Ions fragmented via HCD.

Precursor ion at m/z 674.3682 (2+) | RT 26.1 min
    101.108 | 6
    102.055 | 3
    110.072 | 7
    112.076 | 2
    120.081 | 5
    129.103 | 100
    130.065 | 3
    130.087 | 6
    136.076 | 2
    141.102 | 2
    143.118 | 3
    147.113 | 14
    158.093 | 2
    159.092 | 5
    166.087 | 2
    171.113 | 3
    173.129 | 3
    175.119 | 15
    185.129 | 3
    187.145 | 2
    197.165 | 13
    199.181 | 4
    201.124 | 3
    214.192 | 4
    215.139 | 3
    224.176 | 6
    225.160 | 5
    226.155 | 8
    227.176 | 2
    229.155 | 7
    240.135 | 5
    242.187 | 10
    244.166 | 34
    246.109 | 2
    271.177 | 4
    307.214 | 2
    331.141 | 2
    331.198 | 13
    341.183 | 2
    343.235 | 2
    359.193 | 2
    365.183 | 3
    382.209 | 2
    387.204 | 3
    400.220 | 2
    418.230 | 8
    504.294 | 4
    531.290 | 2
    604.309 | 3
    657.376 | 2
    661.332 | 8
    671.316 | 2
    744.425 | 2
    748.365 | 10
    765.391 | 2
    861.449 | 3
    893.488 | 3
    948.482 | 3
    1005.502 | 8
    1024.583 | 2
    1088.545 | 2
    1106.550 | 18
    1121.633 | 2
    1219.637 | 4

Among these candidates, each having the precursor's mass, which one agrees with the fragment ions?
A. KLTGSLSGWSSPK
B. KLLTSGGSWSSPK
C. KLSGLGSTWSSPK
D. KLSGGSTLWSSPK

The answer is A, KLTGSLSGWSSPK. Looking at matched b and y ions, we get 15 for A, 10 for B, 9 for C and 10 for D.

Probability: 99%
Marked peaks:
101.11 a1
129.10 y1-H2O
130.09 y1-NH3
147.11 y1
159.09 imm W
173.13 SL-CO internal
187.15 LT-CO internal
201.12 SL internal
214.19 a2
215.14 LT internal
224.18 b2-H2O
225.16 b2-NH3
226.16 y2-H2O
242.19 b2
244.17 y2
246.11 TGS internal
331.14 SGW internal
331.20 y3
343.24 b3
359.19 LTGS internal
400.22 y4-H2O
418.23 y4
604.31 y5
661.33 y6
744.43 b8
748.37 y7
861.45 y8
948.48 y9
1005.50 y10
1088.55 y11-H2O
1106.55 y11
1219.64 y12